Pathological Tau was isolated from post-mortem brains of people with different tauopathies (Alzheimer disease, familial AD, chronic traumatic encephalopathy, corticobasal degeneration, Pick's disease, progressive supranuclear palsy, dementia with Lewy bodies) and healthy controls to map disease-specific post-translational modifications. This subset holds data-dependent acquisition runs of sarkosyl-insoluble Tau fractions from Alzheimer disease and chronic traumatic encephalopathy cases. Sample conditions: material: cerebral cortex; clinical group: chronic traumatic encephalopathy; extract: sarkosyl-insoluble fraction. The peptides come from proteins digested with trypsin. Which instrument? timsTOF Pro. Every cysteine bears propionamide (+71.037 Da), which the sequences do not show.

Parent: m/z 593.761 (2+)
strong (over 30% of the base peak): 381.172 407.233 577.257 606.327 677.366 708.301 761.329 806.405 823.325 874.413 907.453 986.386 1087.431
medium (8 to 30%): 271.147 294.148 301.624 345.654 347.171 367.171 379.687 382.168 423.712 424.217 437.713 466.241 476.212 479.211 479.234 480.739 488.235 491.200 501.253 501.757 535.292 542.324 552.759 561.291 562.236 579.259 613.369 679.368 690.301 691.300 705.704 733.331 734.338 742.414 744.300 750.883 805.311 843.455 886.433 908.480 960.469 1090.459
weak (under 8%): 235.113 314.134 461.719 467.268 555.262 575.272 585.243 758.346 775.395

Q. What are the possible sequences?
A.
- VTYDMTEGDR [99%]

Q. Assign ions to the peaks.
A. 345.654: y6-18^2, 347.171: y3, 476.212: y4, 479.211: b4, 577.257: y5, 585.243: p-17^2, 690.301: y6-18, 708.301: y6, 805.311: y7-18, 823.325: y7, 986.386: y8, 1087.431: y9

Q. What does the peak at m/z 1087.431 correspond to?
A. The annotation at m/z 1087.431 is y9, which stands for the last 9 residues (TYDMTEGDR), charge 1+.

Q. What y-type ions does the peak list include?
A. y3, y4, y5, y6, y7, y8 and y9.